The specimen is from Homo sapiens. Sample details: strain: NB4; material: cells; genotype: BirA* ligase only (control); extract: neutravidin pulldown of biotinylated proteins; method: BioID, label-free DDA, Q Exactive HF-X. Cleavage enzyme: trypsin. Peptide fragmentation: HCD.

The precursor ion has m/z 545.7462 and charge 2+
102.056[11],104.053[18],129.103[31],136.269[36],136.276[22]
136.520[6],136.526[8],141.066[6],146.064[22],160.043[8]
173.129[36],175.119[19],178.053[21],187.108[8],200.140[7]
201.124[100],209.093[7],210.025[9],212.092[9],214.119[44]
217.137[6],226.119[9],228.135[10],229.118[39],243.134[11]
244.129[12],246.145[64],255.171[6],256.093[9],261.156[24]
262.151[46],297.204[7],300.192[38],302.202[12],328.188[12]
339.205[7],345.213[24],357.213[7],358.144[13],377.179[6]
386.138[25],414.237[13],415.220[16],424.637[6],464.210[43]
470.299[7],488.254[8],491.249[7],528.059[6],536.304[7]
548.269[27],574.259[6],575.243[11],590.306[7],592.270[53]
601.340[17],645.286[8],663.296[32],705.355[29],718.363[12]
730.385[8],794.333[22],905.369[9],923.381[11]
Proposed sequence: C[Pyro-carbamidomethyl]EILQSDSR
Match confidence: 70%
Alternatives: other (confidence 30%)
Observed mass: 1089.478 Da
Fragment ions:
102.056[11] "imm. E",104.053[18] "n/a",129.103[31] "n/a",136.269[36] "n/a",136.276[22] "n/a"
136.520[6] "n/a",136.526[8] "n/a",141.066[6] "n/a",146.064[22] "n/a",160.043[8] "n/a"
173.129[36] "n/a",175.119[19] "y1",178.053[21] "n/a",187.108[8] "n/a",200.140[7] "n/a"
201.124[100] "n/a",209.093[7] "n/a",210.025[9] "n/a",212.092[9] "n/a",214.119[44] "n/a"
217.137[6] "n/a",226.119[9] "n/a",228.135[10] "n/a",229.118[39] "n/a",243.134[11] "n/a"
244.129[12] "n/a",246.145[64] "n/a",255.171[6] "n/a",256.093[9] "n/a",261.156[24] "n/a"
262.151[46] "y2",297.204[7] "n/a",300.192[38] "n/a",302.202[12] "n/a",328.188[12] "n/a"
339.205[7] "n/a",345.213[24] "n/a",357.213[7] "n/a",358.144[13] "a3",377.179[6] "y3"
386.138[25] "b3",414.237[13] "n/a",415.220[16] "n/a",424.637[6] "n/a",464.210[43] "y4"
470.299[7] "n/a",488.254[8] "n/a",491.249[7] "n/a",528.059[6] "n/a",536.304[7] "n/a"
548.269[27] "n/a",574.259[6] "y5-18",575.243[11] "y5-17",590.306[7] "n/a",592.270[53] "y5"
601.340[17] "n/a",645.286[8] "n/a",663.296[32] "n/a",705.355[29] "y6",718.363[12] "n/a"
730.385[8] "n/a",794.333[22] "n/a",905.369[9] "n/a",923.381[11] "n/a"